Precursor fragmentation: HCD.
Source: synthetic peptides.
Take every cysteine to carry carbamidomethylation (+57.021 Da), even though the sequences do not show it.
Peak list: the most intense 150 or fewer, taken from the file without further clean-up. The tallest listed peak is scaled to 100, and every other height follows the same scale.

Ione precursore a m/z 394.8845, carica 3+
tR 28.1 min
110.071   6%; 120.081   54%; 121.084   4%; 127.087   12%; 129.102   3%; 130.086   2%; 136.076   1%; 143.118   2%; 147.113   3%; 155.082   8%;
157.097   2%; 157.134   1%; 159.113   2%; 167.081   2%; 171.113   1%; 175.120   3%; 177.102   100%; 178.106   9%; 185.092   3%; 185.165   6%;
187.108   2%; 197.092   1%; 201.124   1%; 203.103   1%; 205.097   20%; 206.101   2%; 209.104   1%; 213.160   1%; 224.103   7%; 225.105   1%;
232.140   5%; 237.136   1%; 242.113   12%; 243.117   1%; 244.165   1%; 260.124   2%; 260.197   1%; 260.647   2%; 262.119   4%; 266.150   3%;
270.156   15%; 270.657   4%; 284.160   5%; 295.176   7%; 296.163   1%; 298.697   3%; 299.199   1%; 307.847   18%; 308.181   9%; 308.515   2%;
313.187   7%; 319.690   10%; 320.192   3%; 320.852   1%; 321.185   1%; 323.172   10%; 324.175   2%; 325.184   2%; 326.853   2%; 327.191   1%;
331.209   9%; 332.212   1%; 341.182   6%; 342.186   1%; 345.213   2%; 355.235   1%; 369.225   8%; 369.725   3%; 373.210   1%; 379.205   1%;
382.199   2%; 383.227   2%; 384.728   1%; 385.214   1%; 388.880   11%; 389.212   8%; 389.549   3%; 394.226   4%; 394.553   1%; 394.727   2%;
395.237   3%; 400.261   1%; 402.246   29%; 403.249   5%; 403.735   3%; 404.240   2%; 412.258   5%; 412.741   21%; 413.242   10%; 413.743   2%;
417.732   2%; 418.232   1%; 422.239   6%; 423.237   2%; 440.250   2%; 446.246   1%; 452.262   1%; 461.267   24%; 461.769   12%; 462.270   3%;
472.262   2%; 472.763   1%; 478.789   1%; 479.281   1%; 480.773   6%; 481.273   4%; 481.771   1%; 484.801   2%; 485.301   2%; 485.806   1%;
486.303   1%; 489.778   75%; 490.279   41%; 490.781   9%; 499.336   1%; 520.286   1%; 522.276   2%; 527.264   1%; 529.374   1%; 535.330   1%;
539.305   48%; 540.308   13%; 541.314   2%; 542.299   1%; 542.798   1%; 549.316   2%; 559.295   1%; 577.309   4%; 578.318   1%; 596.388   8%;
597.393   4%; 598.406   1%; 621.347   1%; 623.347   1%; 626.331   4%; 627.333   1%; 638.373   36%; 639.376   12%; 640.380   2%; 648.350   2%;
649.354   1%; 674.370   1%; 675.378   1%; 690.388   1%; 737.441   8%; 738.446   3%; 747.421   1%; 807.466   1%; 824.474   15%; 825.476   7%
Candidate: GFGPSVVHAVGR
Est. probability: 0.99
Modified residues: none | Molecular formula: C53H83N17O14 | Monoisotopic mass: 1181.6305 Da | Precursor error: +1.0 ppm | Neutral mass: 1181.632 Da | Stretches of unproven order: G1-F2
Peak identities:
m/z 110.071: Imm-H
m/z 120.081: Imm-F
m/z 121.084: Imm-F isotope
m/z 127.087: internal GP-CO
m/z 129.102: internal VG-CO
m/z 143.118: internal AV-CO
m/z 155.082: internal GP
m/z 157.097: internal VG
m/z 159.113: internal SV-CO
m/z 167.081: internal PS-H2O
m/z 171.113: internal AV
m/z 175.120: y1
m/z 177.102: a2
m/z 178.106: a2 isotope
m/z 185.092: internal PS
m/z 187.108: internal SV
m/z 205.097: b2
m/z 206.101: b2 isotope
m/z 209.104: internal HA
m/z 224.103: internal GPS-H2O
m/z 225.105: internal GPS-H2O isotope
m/z 232.140: y2
m/z 237.136: internal VH
m/z 242.113: internal GPS
m/z 243.117: internal GPS isotope
m/z 262.119: b3
m/z 266.150: internal PSV-H2O
m/z 270.156: y5^2
m/z 270.657: y5^2 isotope
m/z 284.160: internal PSV
m/z 307.847: y9^3
m/z 308.181: y9^3 isotope
m/z 308.515: y9^3 2nd isotope
m/z 319.690: y6^2
m/z 320.192: y6^2 isotope
m/z 326.853: y10^3
m/z 327.191: y10^3 isotope
m/z 331.209: y3
m/z 332.212: y3 isotope
m/z 341.182: internal GPSV
m/z 342.186: internal GPSV isotope
m/z 369.225: y7^2
m/z 369.725: y7^2 isotope
m/z 382.199: b8-H2O^2
m/z 383.227: internal PSVV
m/z 388.880: p-H2O^3
m/z 389.212: p-H2O^3 isotope
m/z 389.549: p-H2O^3 2nd isotope
m/z 402.246: y4
m/z 403.249: y4 isotope
m/z 403.735: y8-H2O^2
m/z 404.240: y8-H2O^2 isotope
m/z 412.741: y8^2
m/z 413.242: y8^2 isotope
m/z 413.743: y8^2 2nd isotope
m/z 423.237: internal SVVH
m/z 452.262: y9-H2O^2
m/z 461.267: y9^2
m/z 461.769: y9^2 isotope
m/z 462.270: y9^2 2nd isotope
m/z 480.773: y10-H2O^2
m/z 481.273: y10-H2O^2 isotope
m/z 481.771: y10-H2O^2 2nd isotope
m/z 489.778: y10^2
m/z 490.279: y10^2 isotope
m/z 490.781: y10^2 2nd isotope
m/z 520.286: internal PSVVH
m/z 522.276: y5-NH3
m/z 527.264: b6-H2O
m/z 539.305: y5
m/z 540.308: y5 isotope
m/z 541.314: y5 2nd isotope
m/z 621.347: y6-NH3
m/z 626.331: b7-H2O
m/z 627.333: b7-H2O isotope
m/z 638.373: y6
m/z 639.376: y6 isotope
m/z 640.380: y6 2nd isotope
m/z 737.441: y7
m/z 738.446: y7 isotope
m/z 824.474: y8
m/z 825.476: y8 isotope